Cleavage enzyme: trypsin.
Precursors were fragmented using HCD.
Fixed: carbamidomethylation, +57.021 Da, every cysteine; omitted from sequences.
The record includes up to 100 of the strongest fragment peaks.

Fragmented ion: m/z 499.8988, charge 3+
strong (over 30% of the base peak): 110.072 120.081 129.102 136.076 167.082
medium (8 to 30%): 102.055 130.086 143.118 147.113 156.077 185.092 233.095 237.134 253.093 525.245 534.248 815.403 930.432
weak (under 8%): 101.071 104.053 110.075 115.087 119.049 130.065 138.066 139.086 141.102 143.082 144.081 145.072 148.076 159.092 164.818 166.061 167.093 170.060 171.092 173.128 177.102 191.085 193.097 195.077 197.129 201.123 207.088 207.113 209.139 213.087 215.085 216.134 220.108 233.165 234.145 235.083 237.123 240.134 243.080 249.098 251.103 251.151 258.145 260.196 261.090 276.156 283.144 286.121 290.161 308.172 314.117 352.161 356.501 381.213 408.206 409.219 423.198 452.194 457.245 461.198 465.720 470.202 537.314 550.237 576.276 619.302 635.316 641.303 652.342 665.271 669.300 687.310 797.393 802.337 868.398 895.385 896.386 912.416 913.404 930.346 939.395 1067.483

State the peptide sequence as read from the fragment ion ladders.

The precursor appears at m/z 499.8988 with charge 3+; its neutral mass is 1496.675 Da.

Take water plus a proton (19.018) as the start and read the y series from the C-terminus:
y1 147.113: +128.095 = K
y2 234.145: +87.032 = S
y3 381.213: +147.068 = F
y4 537.314: +156.101 = R
y5 652.342: +115.028 = D
y6 815.403: +163.061 = Y
y7 930.432: +115.029 = possibly D
y8 1067.483: +137.051 = H
Beyond the last y ion, up to the whole peptide (MH+): 430.20 = a stretch of undetermined residues

Putting the steps together: [430.20]H[115.029]YDRFSK. This is not a full sequence.

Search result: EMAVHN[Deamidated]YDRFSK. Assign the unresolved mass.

EMAV weighs 430.189, for the gap of 430.20.
N[Deamidated] weighs 115.027, for the gap of 115.029.
Peptide mass: 1496.672 Da (calculated).

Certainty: 0.99
Annotated peaks: 110.072 -> imm(H); 129.102 -> y_1-H2O; 136.076 -> imm(Y); 120.081 -> imm(F); 930.432 -> y_7; 130.086 -> y_1-NH3; 147.113 -> y_1; 534.248 -> y_8++; 815.403 -> y_6; 102.055 -> a_1; 253.093 -> internal-HN[Deamidated]; 237.134 -> internal-VH; 233.095 -> a_2; 525.245 -> y_8-H2O++; 913.404 -> y_7-NH3; 308.172 -> internal-AVH; 652.342 -> y_5; 104.053 -> imm(M); 537.314 -> y_4; 234.145 -> y_2; 314.117 -> b_3-H2O; 465.720 -> y_7++; 912.416 -> y_7-H2O; 243.080 -> b_2-H2O; 261.090 -> b_2; 1067.483 -> y_8; 209.139 -> internal-VH-CO; 408.206 -> y_6++; 619.302 -> y_10++; 635.316 -> y_5-NH3; 381.213 -> y_3; 797.393 -> y_6-H2O; 352.161 -> internal-VHN[Deamidated]; 423.198 -> internal-AVHN[Deamidated]; 665.271 -> b_6-H2O; 216.134 -> y_2-H2O